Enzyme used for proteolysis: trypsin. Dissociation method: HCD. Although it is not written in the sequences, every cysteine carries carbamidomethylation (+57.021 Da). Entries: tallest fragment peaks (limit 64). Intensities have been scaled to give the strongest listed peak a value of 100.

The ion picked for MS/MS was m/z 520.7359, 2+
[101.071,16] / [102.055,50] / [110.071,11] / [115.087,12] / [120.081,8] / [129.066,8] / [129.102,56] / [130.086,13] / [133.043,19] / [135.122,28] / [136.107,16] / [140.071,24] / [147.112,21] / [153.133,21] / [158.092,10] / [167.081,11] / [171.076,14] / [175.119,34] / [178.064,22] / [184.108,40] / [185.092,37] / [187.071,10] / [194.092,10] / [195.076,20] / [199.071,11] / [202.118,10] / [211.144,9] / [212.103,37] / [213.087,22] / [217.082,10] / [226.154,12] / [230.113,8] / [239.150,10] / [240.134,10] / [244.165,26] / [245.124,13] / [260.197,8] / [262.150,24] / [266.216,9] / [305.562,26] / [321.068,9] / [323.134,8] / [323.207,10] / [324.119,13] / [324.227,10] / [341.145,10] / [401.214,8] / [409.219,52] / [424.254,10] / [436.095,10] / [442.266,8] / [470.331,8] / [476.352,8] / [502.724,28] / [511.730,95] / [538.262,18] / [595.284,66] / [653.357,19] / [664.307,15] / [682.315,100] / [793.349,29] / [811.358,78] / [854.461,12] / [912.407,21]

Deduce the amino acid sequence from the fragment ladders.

Converting the precursor at m/z 520.7359 (2+) to neutral mass gives 1039.457 Da.

Starting from water plus a proton (19.018), the y series reads from the C-terminus:
y1 175.119: +156.101 = R
y2 262.150: +87.031 = S
y3 409.219: +147.069 = F
y4 538.262: +129.043 = E
y5 595.284: +57.022 = G
y6 682.315: +87.031 = S
y7 811.358: +129.043 = E
y8 912.407: +101.049 = T
Spacing between the final y ion and MH+: 128.06 = Q

Answer: the peptide is QTESGEFSR, with calculated mass 1039.457 Da.

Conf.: confident
Peak annotations: 175.119 y1, 262.150 y2, 409.219 y3, 538.262 y4, 595.284 y5, 682.315 y6, 811.358 y7, 912.407 y8, 230.113 b2, 158.092 y1-NH3, 245.124 y2-NH3, 664.307 y6-H2O, 793.349 y7-H2O, 212.103 b2-H2O, 213.087 b2-NH3, 341.145 b3-H2O, 101.071 a1, 202.118 a2, 511.730 precursor-H2O++, 187.071 int GE, 199.071 int ES-H2O, 217.082 int ES, 102.055 immonium E, 120.081 immonium F